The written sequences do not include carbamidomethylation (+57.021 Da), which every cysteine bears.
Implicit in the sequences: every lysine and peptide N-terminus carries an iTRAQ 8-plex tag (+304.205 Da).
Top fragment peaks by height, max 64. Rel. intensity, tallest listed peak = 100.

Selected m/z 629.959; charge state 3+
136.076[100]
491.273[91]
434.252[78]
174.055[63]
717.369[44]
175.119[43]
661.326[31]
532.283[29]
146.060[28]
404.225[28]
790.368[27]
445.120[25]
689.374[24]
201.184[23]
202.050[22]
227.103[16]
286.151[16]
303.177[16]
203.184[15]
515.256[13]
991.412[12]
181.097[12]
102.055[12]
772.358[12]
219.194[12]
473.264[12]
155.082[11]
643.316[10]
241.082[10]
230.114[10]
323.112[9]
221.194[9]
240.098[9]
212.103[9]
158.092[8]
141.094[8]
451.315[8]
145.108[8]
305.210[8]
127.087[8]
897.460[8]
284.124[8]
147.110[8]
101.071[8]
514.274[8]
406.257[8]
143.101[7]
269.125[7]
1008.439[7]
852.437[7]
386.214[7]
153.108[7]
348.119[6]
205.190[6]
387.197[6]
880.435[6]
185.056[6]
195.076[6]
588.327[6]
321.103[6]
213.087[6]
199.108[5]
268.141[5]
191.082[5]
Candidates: {"EGPEYW[+31.9898]EEQTQR": 0.90}
Modifications: dioxidation on W6 | Share of listed intensity explained: 69% | Precursor neutral mass: 1886.855 Da | Residues whose order the peaks leave open: none
Assignments:
136.076[100] [Y immonium]
491.273[91] [b2]
434.252[78] [b1]
174.055[63] [unassigned]
717.369[44] [b4]
175.119[43] [y1]
661.326[31] [y5]
532.283[29] [y4]
146.060[28] [unassigned]
404.225[28] [y3]
790.368[27] [y6]
445.120[25] [unassigned]
689.374[24] [a4]
201.184[23] [unassigned]
202.050[22] [unassigned]
227.103[16] [int. PE]
286.151[16] [y2-NH3]
303.177[16] [y2]
203.184[15] [unassigned]
515.256[13] [y4-NH3]
991.412[12] [y7-NH3]
181.097[12] [unassigned]
102.055[12] [E immonium]
772.358[12] [y6-H2O]
219.194[12] [unassigned]
473.264[12] [b2-H2O]
155.082[11] [int. GP]
643.316[10] [y5-H2O]
241.082[10] [unassigned]
230.114[10] [int. QT]
323.112[9] [unassigned]
221.194[9] [unassigned]
240.098[9] [unassigned]
212.103[9] [int. QT-H2O]
158.092[8] [y1-NH3]
141.094[8] [unassigned]
451.315[8] [unassigned]
145.108[8] [unassigned]
305.210[8] [tag ion]
127.087[8] [int. GP-CO]
897.460[8] [unassigned]
284.124[8] [int. GPE]
147.110[8] [unassigned]
101.071[8] [Q immonium]
514.274[8] [y4-H2O]
406.257[8] [a1]
143.101[7] [unassigned]
269.125[7] [unassigned]
1008.439[7] [y7]
852.437[7] [a5]
386.214[7] [y3-H2O]
153.108[7] [unassigned]
348.119[6] [int. W[+31.9898]E]
205.190[6] [unassigned]
387.197[6] [y3-NH3]
880.435[6] [b5]
185.056[6] [unassigned]
195.076[6] [unassigned]
588.327[6] [b3]
321.103[6] [unassigned]
213.087[6] [unassigned]
199.108[5] [int. PE-CO]
268.141[5] [unassigned]
191.082[5] [unassigned]

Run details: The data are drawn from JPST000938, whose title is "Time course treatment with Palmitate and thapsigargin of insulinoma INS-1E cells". The sample material stems from Rattus rattus. Recorded for this sample: material: INS-1E insulinoma cells; strain: INS-1E. enzyme=trypsin. MS/MS on LTQ Orbitrap Velos, fragmentation by HCD.